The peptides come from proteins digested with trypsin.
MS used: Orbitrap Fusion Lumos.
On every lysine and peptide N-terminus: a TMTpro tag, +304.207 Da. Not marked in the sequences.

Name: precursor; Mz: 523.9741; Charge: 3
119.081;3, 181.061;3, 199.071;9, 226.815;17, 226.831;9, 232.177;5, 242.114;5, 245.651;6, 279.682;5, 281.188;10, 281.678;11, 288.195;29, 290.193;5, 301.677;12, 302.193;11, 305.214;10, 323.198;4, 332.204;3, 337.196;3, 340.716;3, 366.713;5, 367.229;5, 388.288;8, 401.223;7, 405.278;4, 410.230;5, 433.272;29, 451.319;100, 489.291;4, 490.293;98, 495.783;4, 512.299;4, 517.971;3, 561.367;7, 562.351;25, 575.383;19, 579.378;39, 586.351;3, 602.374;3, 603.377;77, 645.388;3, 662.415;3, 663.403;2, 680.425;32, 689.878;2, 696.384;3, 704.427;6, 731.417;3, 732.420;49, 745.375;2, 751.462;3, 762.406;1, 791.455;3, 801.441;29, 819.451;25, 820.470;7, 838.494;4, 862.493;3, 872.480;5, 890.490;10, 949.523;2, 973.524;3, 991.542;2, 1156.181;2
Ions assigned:
| m/z | ion |
|---|---|
| 281.678 | y2-NH3++ |
| 290.193 | y2++ |
| 305.214 | cleaved tag |
| 332.204 | y3-NH3++ |
| 340.716 | y3++ |
| 367.229 | y4-H2O++ |
| 405.278 | a1 |
| 433.272 | b1 |
| 451.319 | y1 |
| 490.293 | b2 |
| 517.971 | prec-H2O+++ |
| 561.367 | y2-H2O |
| 562.351 | y2-NH3 |
| 575.383 | a3 |
| 579.378 | y2 |
| 586.351 | b3-NH3 |
| 603.377 | b3 |
| 662.415 | y3-H2O |
| 663.403 | y3-NH3 |
| 680.425 | y3 |
| 704.427 | a4 |
| 732.420 | b4 |
| 751.462 | y4 |
| 791.455 | a5 |
| 801.441 | b5-H2O |
| 819.451 | b5 |
| 838.494 | y5 |
| 862.493 | a6 |
| 872.480 | b6-H2O |
| 890.490 | b6 |
| 949.523 | y6-H2O |
| 973.524 | b7-H2O |
| 991.542 | b7 |
Sequence: QGIESATQK (99%)
PTMs: only the fixed ones; Formula: C55[13C]14H118N14[15N]4O22; Calculated mass: 1568.9019 Da; Precursor mass error: -0.9 ppm; Share of listed intensity explained: 76%; Backbone bonds with an ion: 8 of 8; Neutral mass: 1568.900 Da; Order taken from the database: none